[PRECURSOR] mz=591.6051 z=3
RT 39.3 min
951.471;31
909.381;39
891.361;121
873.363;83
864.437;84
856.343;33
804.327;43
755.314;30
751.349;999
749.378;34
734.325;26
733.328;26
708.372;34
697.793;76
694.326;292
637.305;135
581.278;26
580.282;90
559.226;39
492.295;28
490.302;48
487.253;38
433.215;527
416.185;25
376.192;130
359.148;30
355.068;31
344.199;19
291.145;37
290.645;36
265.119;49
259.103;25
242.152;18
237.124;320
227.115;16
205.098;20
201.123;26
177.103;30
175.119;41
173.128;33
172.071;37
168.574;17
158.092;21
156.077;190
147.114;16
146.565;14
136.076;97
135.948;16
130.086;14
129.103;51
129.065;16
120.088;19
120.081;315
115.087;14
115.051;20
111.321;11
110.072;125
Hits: {"GGGSGGGFSASSLGGGFGGGSR": 0.99}
Modified residues: none; Monoisotopic mass: 1771.7874 Da; Intensity explained: 67%; From protein: Keratin, type I cytoskeletal 9 (KRT9, P35527); Protein positions: 74-95; Taxon: Homo sapiens; Measured neutral mass: 1771.793 Da
Fragment ions: 115.051 = b2; 120.081 = imm F; 158.092 = y1-NH3; 172.071 = b3; 173.128 = SL-CO internal; 175.119 = y1; 177.103 = GF-CO internal; 201.123 = SL internal; 205.098 = GF internal; 259.103 = b4; 290.645 = y6++; 376.192 = y4; 416.185 = y5-NH3; 433.215 = y5; 559.226 = b8-H2O; 580.282 = y6; 637.305 = y7; 694.326 = y8; 733.328 = y9-H2O; 734.325 = y9-NH3; 751.349 = y9; 804.327 = b11-H2O; 864.437 = y10; 891.361 = b12-H2O; 909.381 = b12; 951.471 = y11

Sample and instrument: The sample derives from Homo sapiens. Spectra were acquired by HCD fragmentation.